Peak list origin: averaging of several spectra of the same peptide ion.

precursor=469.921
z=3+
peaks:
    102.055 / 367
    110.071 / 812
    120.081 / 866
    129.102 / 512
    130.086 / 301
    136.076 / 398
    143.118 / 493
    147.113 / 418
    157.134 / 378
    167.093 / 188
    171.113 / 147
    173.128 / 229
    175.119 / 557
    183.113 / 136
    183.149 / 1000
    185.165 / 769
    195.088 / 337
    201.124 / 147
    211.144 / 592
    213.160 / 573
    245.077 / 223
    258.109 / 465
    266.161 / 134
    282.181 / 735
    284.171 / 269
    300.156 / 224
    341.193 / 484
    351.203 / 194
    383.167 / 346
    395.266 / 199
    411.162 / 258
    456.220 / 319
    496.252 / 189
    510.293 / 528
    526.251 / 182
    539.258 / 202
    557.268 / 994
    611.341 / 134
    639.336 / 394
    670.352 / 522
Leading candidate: PIALDEVITDGHK
Est. probability: 0.99
Mods: none
Elemental formula: C62H102N16O21
Intensity explained: 71%
Bond coverage: 11 of 12
Stretches of unproven order: P1-I2
Matched peaks: {"183.149": "a2", "557.268": "y5", "110.071": "imm H", "185.165": "int(VI-CO)", "282.181": "b3", "211.144": "b2", "213.160": "int(VI)", "510.293": "b5", "670.352": "y6", "129.102": "y1-H2O", "341.193": "y3", "147.113": "y1", "639.336": "b6", "102.055": "imm E", "195.088": "int(GH)", "456.220": "y4", "130.086": "y1-NH3", "284.171": "y2", "411.162": "int(TDGH)", "300.156": "int(ALD)", "245.077": "int(DE)", "539.258": "y5-H2O", "395.266": "b4", "167.093": "int(GH-CO)", "266.161": "y2-H2O", "611.341": "a6"}

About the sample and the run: The origin of the sample is Escherichia coli. Fragmentation by HCD.